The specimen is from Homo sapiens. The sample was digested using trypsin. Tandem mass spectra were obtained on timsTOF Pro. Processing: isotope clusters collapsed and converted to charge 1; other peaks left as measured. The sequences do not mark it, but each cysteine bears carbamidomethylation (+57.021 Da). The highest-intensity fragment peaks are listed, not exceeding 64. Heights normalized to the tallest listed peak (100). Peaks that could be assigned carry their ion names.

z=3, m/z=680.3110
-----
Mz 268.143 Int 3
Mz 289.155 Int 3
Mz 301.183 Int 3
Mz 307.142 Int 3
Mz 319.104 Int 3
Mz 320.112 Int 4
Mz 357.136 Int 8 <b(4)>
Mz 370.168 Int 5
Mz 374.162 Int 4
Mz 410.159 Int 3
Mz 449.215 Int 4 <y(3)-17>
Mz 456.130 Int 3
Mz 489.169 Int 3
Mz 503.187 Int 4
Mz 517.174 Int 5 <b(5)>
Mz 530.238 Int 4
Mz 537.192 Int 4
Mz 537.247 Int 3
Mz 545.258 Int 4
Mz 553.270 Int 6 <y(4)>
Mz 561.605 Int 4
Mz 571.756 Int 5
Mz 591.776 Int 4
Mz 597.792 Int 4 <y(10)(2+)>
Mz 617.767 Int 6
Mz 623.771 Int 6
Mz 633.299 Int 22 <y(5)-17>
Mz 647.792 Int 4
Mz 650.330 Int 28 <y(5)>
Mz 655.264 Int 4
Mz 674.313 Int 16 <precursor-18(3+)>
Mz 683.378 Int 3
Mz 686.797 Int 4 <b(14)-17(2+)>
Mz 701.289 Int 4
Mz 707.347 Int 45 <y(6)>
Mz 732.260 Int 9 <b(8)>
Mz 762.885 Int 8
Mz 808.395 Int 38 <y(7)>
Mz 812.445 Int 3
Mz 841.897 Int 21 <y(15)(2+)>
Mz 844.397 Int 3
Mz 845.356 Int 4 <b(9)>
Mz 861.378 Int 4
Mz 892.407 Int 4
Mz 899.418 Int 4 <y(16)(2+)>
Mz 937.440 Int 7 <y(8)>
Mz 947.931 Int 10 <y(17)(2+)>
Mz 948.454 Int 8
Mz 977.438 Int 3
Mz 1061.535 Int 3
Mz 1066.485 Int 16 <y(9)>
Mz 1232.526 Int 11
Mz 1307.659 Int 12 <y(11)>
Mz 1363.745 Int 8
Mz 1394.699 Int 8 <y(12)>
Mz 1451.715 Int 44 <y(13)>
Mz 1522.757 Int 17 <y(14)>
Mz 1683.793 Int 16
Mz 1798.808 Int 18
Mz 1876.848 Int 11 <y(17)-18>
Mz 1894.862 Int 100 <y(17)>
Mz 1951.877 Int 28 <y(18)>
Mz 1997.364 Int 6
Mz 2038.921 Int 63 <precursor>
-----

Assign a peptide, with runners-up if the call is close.
SGPDCAGSLKEETGPSYQR
Est. probability: 0.99
Other candidates: nothing close

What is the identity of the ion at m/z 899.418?
Ion: y(16)(2+). m/z: 899.418. Corresponds to the last 16 residues (DCAGSLKEETGPSYQR), charge 2+.

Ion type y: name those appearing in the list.
y4, y5, y6, y7, y8, y9, y10, y11, y12, y13, y14, y15, y16, y17 and y18.

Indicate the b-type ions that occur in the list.
b4, b5, b8 and b9.

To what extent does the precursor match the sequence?
Calc. m/z 680.3093, error +2.4 ppm.